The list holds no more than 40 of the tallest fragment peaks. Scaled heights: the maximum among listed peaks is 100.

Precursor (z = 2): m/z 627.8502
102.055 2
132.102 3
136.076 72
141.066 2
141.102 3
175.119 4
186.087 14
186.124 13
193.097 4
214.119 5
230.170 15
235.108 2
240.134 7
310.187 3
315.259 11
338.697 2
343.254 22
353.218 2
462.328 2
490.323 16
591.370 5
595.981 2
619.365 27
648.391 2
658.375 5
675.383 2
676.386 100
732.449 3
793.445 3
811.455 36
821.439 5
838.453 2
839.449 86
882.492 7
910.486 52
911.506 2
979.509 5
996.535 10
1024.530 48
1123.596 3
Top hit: [TMT6plex]-IFEGYANVL
ID confidence: 99%
Theoretical neutral mass: 1253.6859 Da | Precursor error: -0.0 ppm | Order not fixed by the main ion series: none
What each peak is: y1+ (132.102); b1+ (343.254); b2+ (490.323); b3+ (619.365); b4+ (676.386); b5+ (839.449); b6+ (910.486); b7+ (1024.530); b8+ (1123.596); b4-H2O+ (658.375); b5-H2O+ (821.439); a1+ (315.259); a2+ (462.328); a3+ (591.370); a4+ (648.391); a5+ (811.455); a6+ (882.492); a7+ (996.535); int(AN) (186.087); int(NV-CO) (186.124); int(NV) (214.119); int(YA) (235.108); immonium E (102.055); immonium Y (136.076); intact tag (230.170)

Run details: The origin of the sample is Staphylococcus aureus. Sample conditions: tmt mix: ticagrelor doses and temperatures (2D thermal proteome profiling). Digest: trypsin. Tandem mass spectra were obtained on Q Exactive.